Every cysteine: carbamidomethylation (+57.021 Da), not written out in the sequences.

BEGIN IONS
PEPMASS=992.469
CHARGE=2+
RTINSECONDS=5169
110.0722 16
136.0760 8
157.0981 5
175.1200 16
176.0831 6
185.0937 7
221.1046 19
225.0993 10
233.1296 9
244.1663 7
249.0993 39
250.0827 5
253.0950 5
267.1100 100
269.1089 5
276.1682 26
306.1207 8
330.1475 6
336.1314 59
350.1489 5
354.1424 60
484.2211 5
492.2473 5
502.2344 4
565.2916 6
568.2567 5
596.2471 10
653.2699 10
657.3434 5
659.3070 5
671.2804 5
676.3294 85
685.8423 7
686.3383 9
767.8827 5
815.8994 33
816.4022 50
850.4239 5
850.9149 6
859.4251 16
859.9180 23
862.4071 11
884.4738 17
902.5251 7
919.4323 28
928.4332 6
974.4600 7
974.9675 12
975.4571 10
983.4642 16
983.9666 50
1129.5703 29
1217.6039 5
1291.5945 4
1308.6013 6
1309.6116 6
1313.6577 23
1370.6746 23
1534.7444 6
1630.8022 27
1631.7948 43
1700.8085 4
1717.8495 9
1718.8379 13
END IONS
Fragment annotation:
ion	m/z
imm. H	110.0722
imm. Y	136.0760
internal SP-CO	157.0981
y1	175.1200
internal SP	185.0937
internal HS	225.0993
b2-H2O	249.0993
b2	267.1100
y2	276.1682
b3-H2O	336.1314
b3	354.1424
y4	492.2473
internal PYGPS	502.2344
y10 2+	565.2916
b5-H2O	596.2471
b6-H2O	653.2699
y6-NH3	659.3070
b6	671.2804
y6	676.3294
y13 2+	685.8423
y13 2+ M+1	686.3383
y15 2+	815.8994
y15 2+ M+1	816.4022
y16-H2O 2+	850.4239
y16-NH3 2+	850.9149
y16 2+	859.4251
y7	862.4071
y8	919.4323
precursor-H2O 2+	983.4642
precursor-NH3 2+	983.9666
y10	1129.5703
b12	1308.6013
b12 M+1	1309.6116
y12	1313.6577
y13	1370.6746
y15	1630.8022
y15 M+1	1631.7948
y16-NH3	1700.8085
y16	1717.8495
Rank 1: EHSPYGPSPLGWPSSETR
Est. probability: 85%
Next best: Q[Deamidated]HSPYGPSPLGWPSSETR (5%)
Another sequence also explains some of the peaks.
Mods: none | Calculated mass: 1982.9123 Da | Backbone bonds with an ion: 11 of 17 | Order taken from the database: E1-H2, P4-Y5, P7-S8, P9-L10, P13-S14, S15-E16

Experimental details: Source organism: Homo sapiens. Conditions of this sample: method: Q Exactive, LC-MS/MS. Enzyme: trypsin. Acquired with HCD fragmentation.